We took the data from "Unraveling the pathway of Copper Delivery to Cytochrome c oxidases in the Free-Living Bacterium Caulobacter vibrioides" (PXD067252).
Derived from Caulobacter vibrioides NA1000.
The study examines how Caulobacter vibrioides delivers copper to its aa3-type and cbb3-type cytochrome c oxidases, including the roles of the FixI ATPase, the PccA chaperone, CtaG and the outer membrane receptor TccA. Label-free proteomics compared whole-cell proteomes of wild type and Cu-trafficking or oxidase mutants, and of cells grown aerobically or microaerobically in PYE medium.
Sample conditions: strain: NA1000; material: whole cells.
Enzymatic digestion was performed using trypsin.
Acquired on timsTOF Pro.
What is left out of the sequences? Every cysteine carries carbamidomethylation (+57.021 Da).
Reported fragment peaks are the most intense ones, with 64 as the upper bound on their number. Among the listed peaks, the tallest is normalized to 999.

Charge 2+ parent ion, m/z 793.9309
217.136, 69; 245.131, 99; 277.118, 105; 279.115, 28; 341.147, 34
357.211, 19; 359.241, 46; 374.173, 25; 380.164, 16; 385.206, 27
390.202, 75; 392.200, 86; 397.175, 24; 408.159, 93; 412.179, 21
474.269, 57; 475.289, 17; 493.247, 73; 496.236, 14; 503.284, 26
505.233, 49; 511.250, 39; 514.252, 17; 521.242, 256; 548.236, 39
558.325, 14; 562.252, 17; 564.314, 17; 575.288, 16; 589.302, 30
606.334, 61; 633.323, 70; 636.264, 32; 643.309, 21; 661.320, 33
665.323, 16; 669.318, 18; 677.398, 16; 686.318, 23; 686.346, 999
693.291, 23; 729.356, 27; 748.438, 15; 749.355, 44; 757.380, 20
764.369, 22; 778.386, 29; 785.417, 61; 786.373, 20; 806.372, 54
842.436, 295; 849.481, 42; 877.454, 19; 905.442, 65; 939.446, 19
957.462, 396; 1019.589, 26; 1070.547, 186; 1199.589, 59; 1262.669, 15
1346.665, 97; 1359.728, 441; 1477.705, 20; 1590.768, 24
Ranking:
1. NIPAGDAVTALQAFAK - 0.85
Elemental formula: C71H115N19O22 | Monoisotopic mass: 1585.8464 Da | Share of listed intensity explained: 13% | Bonds covered: 7 of 15 | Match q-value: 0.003 | Protein match: TonB-dependent outer membrane receptor (CCNA_01034, A0A0H3C8G9) | Protein's organism: Caulobacter vibrioides | Specificity: one end was not made by the enzyme | Residues whose order the peaks leave open: N1-I2, A4-D6, A7-V8, Q12-K16
Ions assigned:
1359.728,y_14
785.417,precursor-NH3²⁺
849.481,y_8
1019.589,y_10
564.314,y_5
677.398,y_6
748.438,y_7
1262.669,y_13